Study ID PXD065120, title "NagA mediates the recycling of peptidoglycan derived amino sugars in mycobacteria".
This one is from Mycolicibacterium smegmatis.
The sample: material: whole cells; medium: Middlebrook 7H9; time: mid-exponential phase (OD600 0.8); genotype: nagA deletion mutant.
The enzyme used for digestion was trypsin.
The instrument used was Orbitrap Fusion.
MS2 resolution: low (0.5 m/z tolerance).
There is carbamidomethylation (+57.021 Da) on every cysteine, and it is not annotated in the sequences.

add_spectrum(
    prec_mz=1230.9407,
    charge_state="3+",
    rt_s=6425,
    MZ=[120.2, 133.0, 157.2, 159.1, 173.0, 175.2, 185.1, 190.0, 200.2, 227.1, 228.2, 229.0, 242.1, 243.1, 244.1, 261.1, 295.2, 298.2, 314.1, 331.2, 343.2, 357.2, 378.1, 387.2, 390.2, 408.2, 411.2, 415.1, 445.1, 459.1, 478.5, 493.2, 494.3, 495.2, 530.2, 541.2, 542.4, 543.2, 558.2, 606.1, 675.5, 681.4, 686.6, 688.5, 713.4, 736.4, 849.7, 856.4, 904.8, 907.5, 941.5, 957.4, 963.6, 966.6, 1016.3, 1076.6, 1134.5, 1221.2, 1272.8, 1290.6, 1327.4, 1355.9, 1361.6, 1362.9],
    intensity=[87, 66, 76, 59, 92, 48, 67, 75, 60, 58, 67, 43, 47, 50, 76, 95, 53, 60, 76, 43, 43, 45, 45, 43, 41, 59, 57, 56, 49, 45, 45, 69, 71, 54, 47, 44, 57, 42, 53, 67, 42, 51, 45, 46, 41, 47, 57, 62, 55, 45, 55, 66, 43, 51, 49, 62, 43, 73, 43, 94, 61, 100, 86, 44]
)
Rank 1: LDELGIAHGGIVDAPYGSGLSFRDPDGIALEFFAGN - 90%
Modifications: none
Precursor mass error: +0.0 ppm
Explained intensity: 28%
Cleavages seen: 10 of 35
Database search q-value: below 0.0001
Observed mass: 3689.800 Da
Order not shown by the fragments: L1-I11, V12-D13, P15-D24, P25-D26, I28-F32
Fragment ions:
- imm F, 120.2
- y1, 133.0
- y2, 190.0
- y3-H2O, 243.1
- y3, 261.1
- y4-H2O, 390.2
- y4, 408.2
- b14++, 681.4
- y18++ or b10, 963.6
- b11, 1076.6
- b24++, 1221.2
- b13, 1290.6
- b26++, 1327.4
- b27++, 1355.9
- b14, 1361.6